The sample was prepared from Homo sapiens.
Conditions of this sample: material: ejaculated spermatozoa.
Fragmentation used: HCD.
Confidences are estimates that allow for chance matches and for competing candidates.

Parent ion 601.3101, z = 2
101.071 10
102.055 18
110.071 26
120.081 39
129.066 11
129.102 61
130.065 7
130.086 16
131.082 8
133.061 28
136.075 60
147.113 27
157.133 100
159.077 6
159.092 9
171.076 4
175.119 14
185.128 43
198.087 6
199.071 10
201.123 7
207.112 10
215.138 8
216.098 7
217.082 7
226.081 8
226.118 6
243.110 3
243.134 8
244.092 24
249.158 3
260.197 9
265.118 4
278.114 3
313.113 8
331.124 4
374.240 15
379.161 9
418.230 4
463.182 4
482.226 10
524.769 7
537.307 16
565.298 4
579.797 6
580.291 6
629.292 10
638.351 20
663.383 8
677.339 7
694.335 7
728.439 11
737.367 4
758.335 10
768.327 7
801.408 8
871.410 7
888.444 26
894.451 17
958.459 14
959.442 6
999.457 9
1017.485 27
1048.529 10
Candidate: ALESYTYNIK (confidence 0.99)
Matched intensity: 55%; Cleavages seen: 8 of 9; Protein: Heat shock-related 70 kDa protein 2 (HSPA2, P54652); Position in protein: 544-553; Taxon: Homo sapiens; Precursor neutral mass: 1200.606 Da; Order not shown by the fragments: A1-L2
Matched peaks:
147.113	y1
260.197	y2
374.240	y3
537.307	y4
638.351	y5
801.408	y6
888.444	y7
1017.485	y8
185.128	b2
129.102	y1-H2O
130.086	y1-NH3
871.410	y7-NH3
157.133	a2
199.071	ES-H2O internal
215.138	LE-CO internal
217.082	ES internal
243.134	LE internal
265.118	YT internal
278.114	YN internal
379.161	TYN internal
102.055	Imm-E
136.075	Imm-Y